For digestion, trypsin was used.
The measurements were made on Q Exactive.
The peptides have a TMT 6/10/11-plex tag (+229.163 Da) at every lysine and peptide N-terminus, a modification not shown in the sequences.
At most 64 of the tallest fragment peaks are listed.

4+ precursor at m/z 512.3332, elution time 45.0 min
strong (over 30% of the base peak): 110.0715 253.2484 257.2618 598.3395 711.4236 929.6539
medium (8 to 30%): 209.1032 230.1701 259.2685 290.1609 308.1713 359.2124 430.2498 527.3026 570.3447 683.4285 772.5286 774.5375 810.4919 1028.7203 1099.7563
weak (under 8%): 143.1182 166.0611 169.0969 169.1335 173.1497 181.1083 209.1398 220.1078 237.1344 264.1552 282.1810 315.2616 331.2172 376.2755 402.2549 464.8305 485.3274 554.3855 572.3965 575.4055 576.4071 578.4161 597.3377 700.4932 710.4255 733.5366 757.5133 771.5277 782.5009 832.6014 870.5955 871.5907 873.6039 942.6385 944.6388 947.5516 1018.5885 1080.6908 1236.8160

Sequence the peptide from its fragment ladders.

Neutral mass 2045.304 Da (precursor m/z 512.3332, 4+).

The y ladder begins at 19.018 (water plus a proton) and is read from the C-terminus:
y1 376.2755: +357.2577 = K(+229.16)
y2 733.5366: +357.2611 = K(+229.16)
y3 832.6014: +99.0648 = V
y4 929.6539: +97.0525 = P
y5 1028.7203: +99.0664 = V
y6 1099.7563: +71.0360 = A
y7 1236.8160: +137.0597 = H
Between the last y ion and the whole peptide (MH+): 809.49 = an unresolved gap

We read the b series from the N-terminus, starting from a proton (1.007):
b1 359.2124: +358.2051 = E with the terminal +229.16
b2 430.2498: +71.0374 = A
b3 527.3026: +97.0528 = P
b4 598.3395: +71.0369 = A
b5 711.4236: +113.0841 = L/I
b6 810.4919: +99.0683 = V
b7 947.5516: +137.0597 = H
b8 1018.5885: +71.0369 = A

We match the spectrum to EAPAIVHAVPVKK, calculated mass 2045.297 Da. These steps cannot tell L from I.

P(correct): 99%
Ions assigned: 110.0715 is Imm-H, 169.0969 is AP internal, 181.1083 is HA-CO internal, 209.1032 is HA internal, 209.1398 is VH-CO internal, 230.1701 is intact tag, 237.1344 is VH internal, 282.1810 is PAI internal, 308.1713 is VHA internal, 331.2172 is a1, 359.2124 is b1, 376.2755 is y1, 402.2549 is a2, 430.2498 is b2, 527.3026 is b3, 554.3855 is PVK internal, 570.3447 is a4, 598.3395 is b4, 683.4285 is a5, 711.4236 is b5, 733.5366 is y2, 782.5009 is a6, 810.4919 is b6, 832.6014 is y3, 929.6539 is y4, 947.5516 is b7, 1018.5885 is b8, 1028.7203 is y5, 1099.7563 is y6, 1236.8160 is y7